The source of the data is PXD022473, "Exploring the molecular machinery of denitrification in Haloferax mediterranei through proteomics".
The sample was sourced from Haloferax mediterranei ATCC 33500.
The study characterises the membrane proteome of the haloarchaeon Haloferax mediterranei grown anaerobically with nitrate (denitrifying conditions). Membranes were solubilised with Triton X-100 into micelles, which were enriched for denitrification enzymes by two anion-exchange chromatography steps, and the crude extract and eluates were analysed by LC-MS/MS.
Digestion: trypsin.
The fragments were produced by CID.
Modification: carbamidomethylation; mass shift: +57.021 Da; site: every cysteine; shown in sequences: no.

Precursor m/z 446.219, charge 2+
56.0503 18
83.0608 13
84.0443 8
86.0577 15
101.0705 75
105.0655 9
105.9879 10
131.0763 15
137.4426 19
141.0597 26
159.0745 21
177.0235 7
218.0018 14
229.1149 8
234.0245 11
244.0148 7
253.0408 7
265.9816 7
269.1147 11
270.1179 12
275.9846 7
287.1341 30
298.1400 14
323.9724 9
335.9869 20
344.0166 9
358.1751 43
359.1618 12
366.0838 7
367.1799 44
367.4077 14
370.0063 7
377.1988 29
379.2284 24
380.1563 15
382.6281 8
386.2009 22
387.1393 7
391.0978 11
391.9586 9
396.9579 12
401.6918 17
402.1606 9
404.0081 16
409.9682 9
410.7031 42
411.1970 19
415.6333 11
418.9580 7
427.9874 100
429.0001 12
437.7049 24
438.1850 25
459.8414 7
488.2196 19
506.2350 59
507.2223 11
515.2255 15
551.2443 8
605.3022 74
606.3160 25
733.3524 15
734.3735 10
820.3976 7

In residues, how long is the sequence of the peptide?
Residues: 8.

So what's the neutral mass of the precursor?
890.423 Da, obtained as 2 × (m/z − 1.00728).

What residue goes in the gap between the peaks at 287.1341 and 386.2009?
gap=99.0668; residue=valine (V); residue mass=99.0684

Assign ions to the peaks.
m/z 377.1988: y3 +AMR
m/z 506.2350: y4 +E
m/z 605.3022: y5 +V
m/z 733.3524: y6 +Q
m/z 367.1799: y6++
m/z 820.3976: y7 +S
m/z 410.7031: y7++
m/z 159.0745: b2 +AS
m/z 287.1341: b3 +Q
m/z 386.2009: b4 +V
m/z 488.2196: y4-H2O
m/z 358.1751: y6-H2O++
m/z 401.6918: y7-H2O++
m/z 437.7049: p-NH3++
m/z 84.0443: imm E-H2O
m/z 101.0705: imm Q

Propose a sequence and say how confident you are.
* ASQVEAMR 0.95

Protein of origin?
Phosphonate ABC transporter, periplasmic phosphonate-binding protein (phnD1, I3R6I7), residues 159 to 166; it is shared, with other genes numbering 1.

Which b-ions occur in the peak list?
b2, b3 and b4.

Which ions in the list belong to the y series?
y3, y4, y5, y6 and y7.

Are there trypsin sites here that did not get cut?
None were missed.